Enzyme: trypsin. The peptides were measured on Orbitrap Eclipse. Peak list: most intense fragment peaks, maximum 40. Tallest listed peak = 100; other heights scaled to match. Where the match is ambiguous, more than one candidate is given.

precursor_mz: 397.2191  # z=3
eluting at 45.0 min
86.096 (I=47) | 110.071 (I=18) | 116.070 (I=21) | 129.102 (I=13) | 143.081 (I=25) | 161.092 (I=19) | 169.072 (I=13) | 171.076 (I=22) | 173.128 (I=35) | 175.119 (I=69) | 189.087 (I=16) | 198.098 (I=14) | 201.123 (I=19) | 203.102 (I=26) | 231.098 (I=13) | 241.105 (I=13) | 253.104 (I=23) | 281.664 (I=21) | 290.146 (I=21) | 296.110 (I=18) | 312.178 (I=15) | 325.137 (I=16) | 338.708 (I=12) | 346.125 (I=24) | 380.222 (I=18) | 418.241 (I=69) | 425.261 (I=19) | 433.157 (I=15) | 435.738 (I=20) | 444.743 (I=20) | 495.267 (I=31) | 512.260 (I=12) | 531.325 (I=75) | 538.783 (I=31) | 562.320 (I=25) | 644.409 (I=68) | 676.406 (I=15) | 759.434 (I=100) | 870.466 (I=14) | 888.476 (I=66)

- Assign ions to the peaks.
  86.10 -> imm(L/I), 161.09 -> int ST-CO, 171.08 -> int ST-H2O, 173.13 -> a2+, 175.12 -> y1+, 189.09 -> int ST, 201.12 -> b2+, 203.10 -> int TE-CO, 231.10 -> int TE, 290.15 -> y2+, 346.13 -> int TED, 380.22 -> y6++, 418.24 -> y3+, 433.16 -> int STED, 435.74 -> y7-H2O++, 444.74 -> y7++, 495.27 -> y8++, 531.33 -> y4+, 538.78 -> y9++, 644.41 -> y5+, 759.43 -> y6+, 870.47 -> y7-H2O+, 888.48 -> y7+

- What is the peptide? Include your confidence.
  #1 LSTEDLIKDR - confident, 99%

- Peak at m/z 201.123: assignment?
  The ion b2+ gives the peak at m/z 201.123; it corresponds to the first 2 residues (LS), charge 1+.

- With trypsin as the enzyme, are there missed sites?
  1 skipped, after K8.